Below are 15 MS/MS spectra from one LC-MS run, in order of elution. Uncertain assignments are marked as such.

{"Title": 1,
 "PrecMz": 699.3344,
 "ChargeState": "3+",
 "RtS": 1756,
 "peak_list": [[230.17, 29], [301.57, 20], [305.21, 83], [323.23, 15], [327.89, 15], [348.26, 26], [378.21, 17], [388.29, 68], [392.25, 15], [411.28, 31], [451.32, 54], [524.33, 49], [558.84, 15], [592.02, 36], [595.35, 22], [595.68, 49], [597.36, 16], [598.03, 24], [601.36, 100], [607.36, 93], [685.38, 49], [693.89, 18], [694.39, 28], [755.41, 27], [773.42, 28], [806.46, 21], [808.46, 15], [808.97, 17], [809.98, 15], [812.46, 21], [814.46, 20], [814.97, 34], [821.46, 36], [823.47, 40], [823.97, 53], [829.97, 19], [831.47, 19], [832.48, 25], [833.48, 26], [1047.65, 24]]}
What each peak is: 451.32 [y1 +K(+304.21)], 411.28 [y4(2+) +LTR], 1047.65 [y6 +PE], 524.33 [y6(2+)], 392.25 [b1 +(+304.21)-S], 558.84 [y7-H3PO4(2+)], 305.21 [intact tag]
Best match: (+304.21)-SS(+79.97)RS(+79.97)S(+79.97)PELTRK(+304.21) (about even)
Observed mass: 2094.981 Da

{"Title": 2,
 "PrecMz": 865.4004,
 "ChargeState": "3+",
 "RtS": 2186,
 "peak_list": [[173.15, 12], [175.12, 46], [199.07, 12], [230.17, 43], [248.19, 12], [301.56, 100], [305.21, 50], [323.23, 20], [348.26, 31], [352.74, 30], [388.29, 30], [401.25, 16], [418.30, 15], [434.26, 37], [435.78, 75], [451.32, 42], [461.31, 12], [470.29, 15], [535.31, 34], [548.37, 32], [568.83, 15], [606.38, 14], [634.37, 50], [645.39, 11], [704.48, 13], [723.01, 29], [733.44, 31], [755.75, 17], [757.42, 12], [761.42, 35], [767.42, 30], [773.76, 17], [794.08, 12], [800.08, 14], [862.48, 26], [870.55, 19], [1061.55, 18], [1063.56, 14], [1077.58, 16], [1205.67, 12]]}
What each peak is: 175.12 [y1 +R], 704.48 [y3 +PK(+304.21)], 352.74 [y3(2+)], 434.26 [b1 +(+304.21)-E], 535.31 [b2 +T], 634.37 [b3 +V], 733.44 [b4 +V], 862.48 [b5 +E], 1077.58 [b7 +SQ], 870.55 [y5-H3PO4], 435.78 [y5-H3PO4(2+)], 606.38 [a3], 305.21 [intact tag]
Best match: (+304.21)-ETVVESQSS(+79.97)QS(+79.97)PS(+79.97)PK(+304.21)R (about even); else (+304.21)-ETVVESQS(+79.97)SQS(+79.97)PS(+79.97)PK(+304.21)R (less likely); else (+304.21)-ETVVES(+79.97)QSSQS(+79.97)PS(+79.97)PK(+304.21)R (less likely)
Too few site-determining ions to place the modification firmly.
Taxon: Mus musculus; Observed mass: 2593.179 Da

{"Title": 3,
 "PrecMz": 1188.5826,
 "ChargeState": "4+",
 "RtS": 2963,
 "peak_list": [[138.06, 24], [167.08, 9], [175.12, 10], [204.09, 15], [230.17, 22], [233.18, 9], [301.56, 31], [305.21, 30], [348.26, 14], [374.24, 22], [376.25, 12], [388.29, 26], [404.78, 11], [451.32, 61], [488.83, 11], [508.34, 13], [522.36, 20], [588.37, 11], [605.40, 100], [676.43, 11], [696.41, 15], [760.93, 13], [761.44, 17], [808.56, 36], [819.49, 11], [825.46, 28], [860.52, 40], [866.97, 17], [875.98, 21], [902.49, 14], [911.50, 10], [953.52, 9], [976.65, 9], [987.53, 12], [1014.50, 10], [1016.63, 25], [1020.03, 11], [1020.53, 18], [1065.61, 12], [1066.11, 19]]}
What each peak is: 451.32 [y1 +K(+304.21)], 508.34 [y2 +G], 605.40 [y3 +P], 676.43 [y4 +A], 860.52 [y6 +PS], 376.25 [b1 +(+304.21)-A], 808.56 [b2 +K(+304.21)], 404.78 [b2(2+)], 976.65 [b4 +PA], 488.83 [b4(2+)], 588.37 [b6(2+) +AQ], 696.41 [b8(2+) +SE], 760.93 [b9(2+) +E], 825.46 [b10(2+) +E], 875.98 [b11(2+) +T], 911.50 [b12(2+) +A], 1020.03 [y17-H3PO4(2+)], 866.97 [b11-H2O(2+)], 902.49 [b12-H2O(2+)], 953.52 [b13-NH3(2+)], 348.26 [a1], 305.21 [intact tag], 761.44 [b9(2+) isotope], 1020.53 [y17-H3PO4(2+) isotope]
Best match: (+304.21)-AK(+304.21)PAAQSEEETATSPAAS(+79.97)PTPQSAERS(+79.97)PSQEPSAPGK(+304.21) as its M+1 isotope (less likely); else (+304.21)-AK(+304.21)PAAQSEEETATS(+79.97)PAASPTPQSAERS(+79.97)PSQEPSAPGK(+304.21) as its M+1 isotope (less likely); else (+304.21)-AK(+304.21)PAAQSEEETATSPAASPT(+79.97)PQSAERS(+79.97)PSQEPSAPGK(+304.21) as its M+1 isotope (less likely)
Too few site-determining ions to place the modification firmly.
Observed mass: 4750.301 Da (M+1 peak)

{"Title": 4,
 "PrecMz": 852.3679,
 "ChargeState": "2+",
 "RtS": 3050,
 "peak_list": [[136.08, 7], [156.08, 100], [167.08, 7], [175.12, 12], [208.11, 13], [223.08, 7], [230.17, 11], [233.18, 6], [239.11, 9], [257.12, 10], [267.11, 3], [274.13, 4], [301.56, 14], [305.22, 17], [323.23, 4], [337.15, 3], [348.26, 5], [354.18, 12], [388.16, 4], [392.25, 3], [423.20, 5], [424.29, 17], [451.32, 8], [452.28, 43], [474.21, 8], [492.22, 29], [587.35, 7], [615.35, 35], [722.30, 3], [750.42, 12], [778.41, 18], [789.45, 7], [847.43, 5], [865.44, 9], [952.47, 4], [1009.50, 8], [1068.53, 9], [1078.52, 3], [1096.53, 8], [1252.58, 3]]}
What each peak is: 156.08 [y1 +H], 257.12 [y2 +T], 354.18 [y3 +P], 452.28 [b1 +(+304.21)-F], 615.35 [b2 +Y], 778.41 [b3 +Y], 865.44 [b4 +S], 952.47 [b5 +S], 1009.50 [b6 +G], 1096.53 [b7 +S], 239.11 [y2-H2O], 423.20 [y4-H3PO4], 847.43 [b4-H2O], 1078.52 [b7-H2O], 1252.58 [b9-H3PO4], 424.29 [a1], 587.35 [a2], 750.42 [a3], 1068.53 [a7], 136.08 [imm(Y)], 305.22 [intact tag]
Best match: (+304.21)-FYYSSGSSS(+79.97)PTH (highly likely); else (+304.21)-FYYSSGSS(+79.97)SPTH (less likely)
Too few site-determining ions to place the modification firmly.
Calculated mass: 1702.7201 Da; Bonds covered: 10 of 11; Taxon: Mus musculus; Observed mass: 1702.721 Da; Peptide ends: one end was not made by the enzyme

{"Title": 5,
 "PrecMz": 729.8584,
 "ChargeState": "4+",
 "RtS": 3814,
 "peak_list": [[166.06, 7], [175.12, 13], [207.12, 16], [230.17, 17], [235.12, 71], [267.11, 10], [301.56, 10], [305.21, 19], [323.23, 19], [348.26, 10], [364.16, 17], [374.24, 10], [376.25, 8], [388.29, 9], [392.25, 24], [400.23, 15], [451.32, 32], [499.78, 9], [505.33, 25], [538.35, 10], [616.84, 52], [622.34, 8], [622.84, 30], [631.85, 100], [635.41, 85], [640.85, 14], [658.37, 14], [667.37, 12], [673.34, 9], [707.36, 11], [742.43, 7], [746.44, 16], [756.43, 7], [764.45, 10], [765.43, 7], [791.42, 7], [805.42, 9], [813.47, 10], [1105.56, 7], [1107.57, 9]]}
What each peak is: 451.32 [y1 +K(+304.21)], 538.35 [y2 +S], 635.41 [y3 +P], 764.45 [y4 +E], 499.78 [y6(2+) +PH], 376.25 [b1 +(+304.21)-A], 746.44 [y4-H2O], 348.26 [a1], 364.16 [internal-PHE], 305.21 [intact tag]
Best match: (+304.21)-ANS(+79.97)K(+304.21)S(+79.97)EGS(+79.97)PVLPHEPSK(+304.21) (more likely than not)
Observed mass: 2915.404 Da

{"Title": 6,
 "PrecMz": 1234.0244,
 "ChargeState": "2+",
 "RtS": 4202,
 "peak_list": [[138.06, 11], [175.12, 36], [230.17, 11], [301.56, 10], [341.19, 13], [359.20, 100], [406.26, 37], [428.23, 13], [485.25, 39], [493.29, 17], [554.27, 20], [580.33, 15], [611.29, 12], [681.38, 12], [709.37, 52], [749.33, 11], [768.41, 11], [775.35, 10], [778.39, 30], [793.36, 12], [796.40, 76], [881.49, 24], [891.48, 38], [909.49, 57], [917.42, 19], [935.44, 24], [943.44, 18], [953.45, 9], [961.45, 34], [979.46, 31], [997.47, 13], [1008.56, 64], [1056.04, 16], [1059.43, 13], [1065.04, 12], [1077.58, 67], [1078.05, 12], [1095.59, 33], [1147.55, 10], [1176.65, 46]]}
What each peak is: 175.12 [y1 +R], 359.20 [y3 +PS], 406.26 [b1 +(+304.21)-T], 493.29 [b2 +S], 580.33 [b3 +S], 709.37 [b4 +E], 796.40 [b5 +S], 909.49 [b6 +I], 1008.56 [b7 +V], 1095.59 [b8 +S], 341.19 [y3-H2O], 428.23 [y4-H3PO4], 485.25 [y5-H3PO4], 778.39 [b5-H2O], 891.48 [b6-H2O], 1077.58 [b8-H2O], 1176.65 [b9-H2O], 681.38 [a4], 768.41 [a5], 881.49 [a6]
Best match: (+304.21)-TSSESIVSVPAS(+79.97)STS(+79.97)GS(+79.97)PSR (less likely); else (+304.21)-TSSESIVSVPASS(+79.97)TS(+79.97)GS(+79.97)PSR (less likely); else (+304.21)-TSSESIVSVPAS(+79.97)S(+79.97)TSGS(+79.97)PSR (less likely); else (+304.21)-TSSESIVSVPAS(+79.97)ST(+79.97)SGS(+79.97)PSR (less likely)
Too few site-determining ions to place the modification firmly.
Taxon: Mus musculus; Observed mass: 2466.034 Da

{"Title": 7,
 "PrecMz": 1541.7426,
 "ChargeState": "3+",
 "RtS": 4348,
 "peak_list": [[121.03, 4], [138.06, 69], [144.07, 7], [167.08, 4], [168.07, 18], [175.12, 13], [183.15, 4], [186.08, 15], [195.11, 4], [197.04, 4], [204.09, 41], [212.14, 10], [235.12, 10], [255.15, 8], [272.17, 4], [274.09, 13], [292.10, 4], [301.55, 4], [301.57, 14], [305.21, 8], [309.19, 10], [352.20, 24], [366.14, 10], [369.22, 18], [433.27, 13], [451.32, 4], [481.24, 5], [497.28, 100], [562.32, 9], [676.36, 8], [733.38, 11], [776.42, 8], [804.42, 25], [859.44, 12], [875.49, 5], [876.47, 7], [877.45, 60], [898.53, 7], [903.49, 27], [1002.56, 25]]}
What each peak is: 175.12 [y1 +R], 272.17 [y2 +P], 369.22 [y3 +P], 497.28 [y5 +GA], 877.45 [y9], 433.27 [b1 +(+304.21)-Q], 562.32 [b2 +E], 676.36 [b3 +N], 733.38 [b4 +G], 804.42 [b5 +A], 903.49 [b6 +V], 1002.56 [b7 +V], 255.15 [y2-NH3], 352.20 [y3-NH3], 776.42 [a5], 875.49 [a6], 195.11 [internal-PP], 235.12 [internal-PH], 305.21 [intact tag]
Best match: (+304.21)-QENGAVVPLQAGDGEEGPAPQPHS(+79.97)PPSTK(+304.21)T(+79.97)PPAN(+0.98)GAPPR as its M+1 isotope (highly likely)
Calculated mass: 4621.2137 Da; Bonds covered: 12 of 38; Taxon: Mus musculus; Observed mass: 4622.206 Da (M+1 peak)

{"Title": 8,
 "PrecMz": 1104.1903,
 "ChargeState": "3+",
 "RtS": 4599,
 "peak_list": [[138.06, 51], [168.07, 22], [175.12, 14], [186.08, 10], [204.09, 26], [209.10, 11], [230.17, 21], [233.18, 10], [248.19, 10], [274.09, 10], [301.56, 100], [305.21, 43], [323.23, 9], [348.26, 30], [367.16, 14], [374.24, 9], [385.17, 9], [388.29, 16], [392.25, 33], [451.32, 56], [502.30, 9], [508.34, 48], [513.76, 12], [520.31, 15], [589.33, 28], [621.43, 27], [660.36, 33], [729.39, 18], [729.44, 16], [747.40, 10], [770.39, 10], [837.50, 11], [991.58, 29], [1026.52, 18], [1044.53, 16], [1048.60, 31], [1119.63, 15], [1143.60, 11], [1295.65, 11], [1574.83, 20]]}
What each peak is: 451.32 [y1 +K(+304.21)], 508.34 [y2 +G], 621.43 [y3 +L], 837.50 [y5 +SE], 991.58 [y7 +PG], 1048.60 [y8 +G], 1119.63 [y9 +A], 1574.83 [y14], 392.25 [b1 +(+304.21)-S], 520.31 [b2 +Q], 502.30 [b2-H2O], 589.33 [b3-H3PO4], 660.36 [b4-H3PO4], 747.40 [b5-H3PO4], 209.10 [internal-HA], 385.17 [internal-APSE], 305.21 [intact tag]
Best match: (+304.21)-SQS(+79.97)ASS(+79.97)IDVSTHAPSEAAAGPGSELGK(+304.21) as its M+1 isotope (about even); else (+304.21)-SQS(+79.97)ASSIDVS(+79.97)THAPSEAAAGPGSELGK(+304.21) as its M+1 isotope (less likely); else (+304.21)-SQS(+79.97)ASSIDVST(+79.97)HAPSEAAAGPGSELGK(+304.21) as its M+1 isotope (less likely); else (+304.21)-SQSAS(+79.97)S(+79.97)IDVSTHAPSEAAAGPGSELGK(+304.21) as its M+1 isotope (less likely)
Too few site-determining ions to place the modification firmly.
Observed mass: 3309.549 Da (M+1 peak)

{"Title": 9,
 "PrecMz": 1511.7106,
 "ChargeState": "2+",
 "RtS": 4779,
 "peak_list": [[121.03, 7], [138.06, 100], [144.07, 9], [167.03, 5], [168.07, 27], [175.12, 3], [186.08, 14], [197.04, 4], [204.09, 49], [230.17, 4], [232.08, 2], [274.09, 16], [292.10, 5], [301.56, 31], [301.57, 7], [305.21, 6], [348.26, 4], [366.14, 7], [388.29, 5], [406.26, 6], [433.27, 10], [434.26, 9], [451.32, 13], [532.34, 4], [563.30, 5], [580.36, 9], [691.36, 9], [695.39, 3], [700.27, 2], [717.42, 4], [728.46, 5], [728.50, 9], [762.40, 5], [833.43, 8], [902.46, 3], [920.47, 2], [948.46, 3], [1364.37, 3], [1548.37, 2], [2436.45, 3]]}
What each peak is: 451.32 [y1 +K(+304.21)], 580.36 [y2 +E], 695.39 [y3 +D], 434.26 [b1 +(+304.21)-E], 563.30 [b2 +E], 691.36 [b3 +Q], 762.40 [b4 +A], 833.43 [b5 +A], 920.47 [b6 +S], 902.46 [b6-H2O], 406.26 [a1], 305.21 [intact tag]
Best match: (+304.21)-EEQAASPVAEDVGDVGVSS(+79.97)DDEK(+304.21) as its M+1 isotope (about even); else (+304.21)-EEQAASPVAEDVGDVGVS(+79.97)SDDEK(+304.21) as its M+1 isotope (less likely)
Too few site-determining ions to place the modification firmly.
Taxon: Mus musculus; Observed mass: 3021.407 Da (M+1 peak)

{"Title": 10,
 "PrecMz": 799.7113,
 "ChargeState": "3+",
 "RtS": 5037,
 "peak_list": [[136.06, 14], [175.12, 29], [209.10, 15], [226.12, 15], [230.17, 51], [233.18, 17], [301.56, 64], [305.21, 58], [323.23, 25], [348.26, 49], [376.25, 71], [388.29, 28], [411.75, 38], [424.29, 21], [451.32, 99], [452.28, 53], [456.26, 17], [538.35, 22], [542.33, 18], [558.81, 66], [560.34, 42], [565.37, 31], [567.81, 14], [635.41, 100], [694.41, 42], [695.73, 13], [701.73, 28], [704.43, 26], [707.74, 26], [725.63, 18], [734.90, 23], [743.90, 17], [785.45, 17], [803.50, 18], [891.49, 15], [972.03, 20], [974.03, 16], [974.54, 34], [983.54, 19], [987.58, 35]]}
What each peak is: 451.32 [y1 +K(+304.21)], 538.35 [y2 +S], 635.41 [y3 +P], 452.28 [b1 +(+304.21)-F], 565.37 [b2 +L], 694.41 [b3 +E], 704.43 [y4-H3PO4], 803.50 [y5-H3PO4], 987.58 [y7-H3PO4], 891.49 [b5-H3PO4], 424.29 [a1], 305.21 [intact tag]
Best match: (+304.21)-FLEQS(+79.97)RS(+79.97)PSVS(+79.97)PSK(+304.21) (about even); else (+304.21)-FLEQSRS(+79.97)PS(+79.97)VS(+79.97)PSK(+304.21) (less likely); else (+304.21)-FLEQS(+79.97)RSPS(+79.97)VS(+79.97)PSK(+304.21) (less likely)
Too few site-determining ions to place the modification firmly.
Taxon: Mus musculus; Observed mass: 2396.112 Da

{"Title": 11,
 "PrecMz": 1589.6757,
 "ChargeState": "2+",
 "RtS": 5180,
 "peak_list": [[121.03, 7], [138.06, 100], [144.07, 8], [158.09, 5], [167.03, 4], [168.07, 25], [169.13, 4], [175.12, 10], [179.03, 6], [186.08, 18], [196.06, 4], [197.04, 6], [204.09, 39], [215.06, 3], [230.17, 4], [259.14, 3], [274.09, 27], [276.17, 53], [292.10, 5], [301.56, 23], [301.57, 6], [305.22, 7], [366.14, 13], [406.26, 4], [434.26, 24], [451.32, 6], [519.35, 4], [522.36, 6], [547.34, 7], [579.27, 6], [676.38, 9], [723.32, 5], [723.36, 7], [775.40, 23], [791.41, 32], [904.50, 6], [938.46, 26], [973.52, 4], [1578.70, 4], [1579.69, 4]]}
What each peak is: 175.12 [y1 +R], 276.17 [y2 +T], 579.27 [y5 +STD], 775.40 [y7 +PV], 938.46 [y8 +Y], 434.26 [b1 +(+304.21)-E], 547.34 [b2 +I], 676.38 [b3 +E], 791.41 [b4 +D], 904.50 [b5 +L], 158.09 [y1-NH3], 259.14 [y2-NH3], 1578.70 [y14-H2O], 973.52 [b6-H3PO4], 406.26 [a1], 519.35 [a2], 305.22 [intact tag], 1579.69 [y14-H2O isotope]
Best match: (+304.21)-EIEDLS(+79.97)QSQS(+79.97)PESETDYPVSTDTR as its M+1 isotope (less likely); else (+304.21)-EIEDLSQSQS(+79.97)PES(+79.97)ETDYPVSTDTR as its M+1 isotope (less likely); else (+304.21)-EIEDLS(+79.97)QSQSPES(+79.97)ETDYPVSTDTR as its M+1 isotope (less likely); else (+304.21)-EIEDLSQSQS(+79.97)PESET(+79.97)DYPVSTDTR as its M+1 isotope (less likely)
Too few site-determining ions to place the modification firmly.
Observed mass: 3177.337 Da (M+1 peak)

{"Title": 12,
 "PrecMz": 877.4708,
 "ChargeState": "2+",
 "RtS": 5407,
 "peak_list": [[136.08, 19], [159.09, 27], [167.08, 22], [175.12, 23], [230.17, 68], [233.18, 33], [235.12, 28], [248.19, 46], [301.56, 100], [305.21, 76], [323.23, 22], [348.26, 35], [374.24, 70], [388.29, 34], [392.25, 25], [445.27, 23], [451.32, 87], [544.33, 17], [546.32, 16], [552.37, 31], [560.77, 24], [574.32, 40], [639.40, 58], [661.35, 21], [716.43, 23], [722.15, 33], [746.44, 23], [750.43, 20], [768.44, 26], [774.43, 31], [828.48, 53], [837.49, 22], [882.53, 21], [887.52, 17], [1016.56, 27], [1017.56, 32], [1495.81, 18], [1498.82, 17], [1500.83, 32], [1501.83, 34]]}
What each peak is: 451.32 [y1 +K(+304.21)], 552.37 [y2 +T], 639.40 [y3 +S], 768.44 [y4 +E], 750.43 [y4-H2O], 445.27 [b2-H3PO4], 574.32 [b3-H3PO4], 661.35 [b4-H3PO4], 774.43 [b5-H3PO4], 887.52 [b6-H3PO4], 1016.56 [b7-H3PO4], 305.21 [intact tag], 1017.56 [b7-H3PO4 isotope]
Best match: (+304.21)-S(+79.97)AESLLESTK(+304.21) as its M+1 isotope (highly likely)
Calculated mass: 1751.9203 Da; Bonds covered: 4 of 9; Taxon: Mus musculus; Observed mass: 1752.927 Da (M+1 peak)

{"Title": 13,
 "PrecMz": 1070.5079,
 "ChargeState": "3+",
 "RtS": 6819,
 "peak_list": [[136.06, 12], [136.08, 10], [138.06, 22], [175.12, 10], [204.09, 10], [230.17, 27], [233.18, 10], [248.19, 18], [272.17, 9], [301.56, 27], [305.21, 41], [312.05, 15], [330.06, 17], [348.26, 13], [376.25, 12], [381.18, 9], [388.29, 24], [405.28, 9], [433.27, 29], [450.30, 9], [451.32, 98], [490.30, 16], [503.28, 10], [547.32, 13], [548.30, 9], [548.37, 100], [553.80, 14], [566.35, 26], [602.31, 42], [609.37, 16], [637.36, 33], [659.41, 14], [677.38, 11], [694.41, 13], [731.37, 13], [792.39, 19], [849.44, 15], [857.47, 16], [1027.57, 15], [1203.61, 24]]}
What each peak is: 451.32 [y1 +K(+304.21)], 566.35 [y2 +D], 694.41 [y3 +Q], 857.47 [y4 +Y], 1027.57 [y6 +GL], 433.27 [b1 +(+304.21)-Q], 490.30 [b2 +G], 637.36 [b3 +F], 849.44 [b5 +PD], 503.28 [b6(2+) +R], 677.38 [y3-NH3], 1203.61 [b8-H3PO4], 602.31 [b8-H3PO4(2+)], 405.28 [a1], 609.37 [a3], 136.08 [imm(Y)], 305.21 [intact tag]
Best match: (+304.21)-QGFPDRES(+79.97)PVS(+79.97)DLTSTGLYQDK(+304.21) as its M+1 isotope (about even); else (+304.21)-QGFPDRES(+79.97)PVSDLTS(+79.97)TGLYQDK(+304.21) as its M+1 isotope (less likely); else (+304.21)-QGFPDRES(+79.97)PVSDLT(+79.97)STGLYQDK(+304.21) as its M+1 isotope (less likely); else (+304.21)-QGFPDRES(+79.97)PVSDLTST(+79.97)GLYQDK(+304.21) as its M+1 isotope (less likely)
Too few site-determining ions to place the modification firmly.
Taxon: Mus musculus; Observed mass: 3208.502 Da (M+1 peak)

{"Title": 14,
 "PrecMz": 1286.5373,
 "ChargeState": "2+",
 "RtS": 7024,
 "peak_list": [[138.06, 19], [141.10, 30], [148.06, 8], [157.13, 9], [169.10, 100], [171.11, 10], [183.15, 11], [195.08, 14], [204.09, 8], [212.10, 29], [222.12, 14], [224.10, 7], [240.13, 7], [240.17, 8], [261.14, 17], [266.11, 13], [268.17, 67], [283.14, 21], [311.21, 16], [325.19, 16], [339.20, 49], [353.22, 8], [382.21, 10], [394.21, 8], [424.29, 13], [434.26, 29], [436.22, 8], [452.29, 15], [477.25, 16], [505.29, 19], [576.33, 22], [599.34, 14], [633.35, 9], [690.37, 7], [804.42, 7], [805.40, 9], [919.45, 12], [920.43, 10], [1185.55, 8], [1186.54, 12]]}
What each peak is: 148.06 [y1 +E], 261.14 [y2 +L], 599.34 [y6], 434.26 [b1 +(+304.21)-E], 505.29 [b2 +A], 576.33 [b3 +A], 633.35 [b4 +G], 690.37 [b5 +G], 804.42 [b6 +N], 919.45 [b7 +D], 268.17 [internal-PAV], 283.14 [internal-NPA], 325.19 [internal-PIN], 339.20 [internal-PAVA], 382.21 [internal-NPAV], 452.29 [internal-PAVAL]
Best match: (+304.21)-EAAGGNDS(+79.97)S(+79.97)GATS(+79.97)PINPAVALE (about even); else (+304.21)-EAAGGNDS(+79.97)SGAT(+79.97)S(+79.97)PINPAVALE (less likely); else (+304.21)-EAAGGNDSS(+79.97)GAT(+79.97)S(+79.97)PINPAVALE (less likely)
Too few site-determining ions to place the modification firmly.
Taxon: Mus musculus; Observed mass: 2571.060 Da

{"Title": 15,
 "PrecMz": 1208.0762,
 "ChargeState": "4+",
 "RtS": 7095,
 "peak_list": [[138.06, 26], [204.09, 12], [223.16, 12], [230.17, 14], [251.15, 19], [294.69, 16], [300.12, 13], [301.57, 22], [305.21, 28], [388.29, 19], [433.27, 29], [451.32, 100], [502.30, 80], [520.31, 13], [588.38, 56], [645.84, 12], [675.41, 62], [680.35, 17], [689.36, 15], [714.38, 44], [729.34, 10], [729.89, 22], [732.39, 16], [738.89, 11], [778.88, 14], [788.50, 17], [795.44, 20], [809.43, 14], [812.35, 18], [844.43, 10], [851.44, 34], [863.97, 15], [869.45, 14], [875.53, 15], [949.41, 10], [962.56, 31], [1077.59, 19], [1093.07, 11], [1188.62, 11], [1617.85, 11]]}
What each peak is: 451.32 [y1 +K(+304.21)], 588.38 [y2 +H], 294.69 [y2(2+)], 675.41 [y3 +S], 788.50 [y4 +L], 875.53 [y5 +S], 962.56 [y6 +S], 1077.59 [y7 +D], 1617.85 [y12], 809.43 [y12(2+)], 433.27 [b1 +(+304.21)-Q], 812.35 [b4 +S(+79.97)PD], 949.41 [b5 +H], 844.43 [b13(2+)], 680.35 [b16(3+) +HIT], 1188.62 [y8-NH3], 502.30 [b2-H3PO4], 714.38 [b4-H3PO4], 851.44 [b5-H3PO4], 645.84 [b10-H3PO4(2+)], 689.36 [b11-H3PO4(2+)], 729.34 [b11-H2O(2+)], 738.89 [b12-H3PO4(2+)], 778.88 [b12-H2O(2+)], 795.44 [b13-H3PO4(2+)], 863.97 [b14-H3PO4(2+)], 223.16 [internal-LH-CO], 251.15 [internal-LH], 300.12 [internal-PSD], 305.21 [intact tag]
Best match: (+304.21)-QS(+79.97)PDHPTLGASVLHITENGPTEVDYS(+79.97)PSDIQDSSLSHK(+304.21) as its M+2 isotope (more likely than not); else (+304.21)-QS(+79.97)PDHPTLGASVLHITENGPT(+79.97)EVDYSPSDIQDSSLSHK(+304.21) as its M+2 isotope (less likely); else (+304.21)-QS(+79.97)PDHPTLGASVLHIT(+79.97)ENGPTEVDYSPSDIQDSSLSHK(+304.21) as its M+2 isotope (less likely)
Too few site-determining ions to place the modification firmly.
Taxon: Mus musculus; Observed mass: 4828.276 Da (M+2 peak)

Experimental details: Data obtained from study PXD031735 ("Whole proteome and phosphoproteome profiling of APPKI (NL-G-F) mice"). The sample under study is from Mus musculus. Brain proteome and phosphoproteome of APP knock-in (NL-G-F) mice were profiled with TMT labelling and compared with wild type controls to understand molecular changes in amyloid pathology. Recorded for this sample: material: brain. Digestion was done with trypsin. Fragmentation by HCD; spectra measured on Q Exactive HF.